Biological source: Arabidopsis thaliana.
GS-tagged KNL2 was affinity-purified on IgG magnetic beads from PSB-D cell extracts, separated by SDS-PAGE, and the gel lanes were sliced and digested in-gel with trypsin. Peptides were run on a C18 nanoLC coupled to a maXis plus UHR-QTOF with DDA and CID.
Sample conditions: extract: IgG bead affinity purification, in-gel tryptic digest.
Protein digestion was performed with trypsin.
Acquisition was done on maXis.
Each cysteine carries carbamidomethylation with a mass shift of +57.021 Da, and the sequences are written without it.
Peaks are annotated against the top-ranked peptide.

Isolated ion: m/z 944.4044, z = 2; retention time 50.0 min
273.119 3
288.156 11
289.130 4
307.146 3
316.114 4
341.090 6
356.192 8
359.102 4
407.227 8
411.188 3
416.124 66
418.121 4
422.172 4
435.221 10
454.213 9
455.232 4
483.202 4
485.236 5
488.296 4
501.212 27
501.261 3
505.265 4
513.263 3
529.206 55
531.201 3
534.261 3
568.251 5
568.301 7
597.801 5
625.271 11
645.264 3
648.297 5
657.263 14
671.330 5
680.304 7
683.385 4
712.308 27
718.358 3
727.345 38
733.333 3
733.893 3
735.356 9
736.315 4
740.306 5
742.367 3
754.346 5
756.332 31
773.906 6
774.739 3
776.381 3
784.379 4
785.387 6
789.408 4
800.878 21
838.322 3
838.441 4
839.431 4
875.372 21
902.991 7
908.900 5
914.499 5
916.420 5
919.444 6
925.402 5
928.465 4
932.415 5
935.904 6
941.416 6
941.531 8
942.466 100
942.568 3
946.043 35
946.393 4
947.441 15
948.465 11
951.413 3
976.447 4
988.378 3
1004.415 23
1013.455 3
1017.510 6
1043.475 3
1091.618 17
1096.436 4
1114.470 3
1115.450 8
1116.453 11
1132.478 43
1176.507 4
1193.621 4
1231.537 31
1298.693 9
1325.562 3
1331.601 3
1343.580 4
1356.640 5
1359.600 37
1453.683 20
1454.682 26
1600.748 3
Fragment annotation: y2 +CK 307.146; y3 +F 454.213; y4 +N 568.251; y5 +G 625.271; y6 +S 712.308; y7 +Y 875.372; y8 +E 1004.415; y9 +Q 1132.478; y10 +V 1231.537; y11 +Q 1359.600; y11++ 680.304; b3 +CSQ[Ammonia-loss] 359.102; b4 +G 416.124; b5 +I 529.206; b6 +Q 657.263; b7 +V 756.332; b9 +QE 1013.455; b10 +Y 1176.507; y9-H2O 1114.470; y9-NH3 1115.450; y12-H2O 1454.682; b3-H2O 341.090; a5 501.212; parent-NH3++ 935.904; internal QVQ 356.192; internal QVQE 485.236
Peptide call: CSQ[Ammonia-loss]GIQVQEYSGNFCK [75%]
Observed mass: 1886.794 Da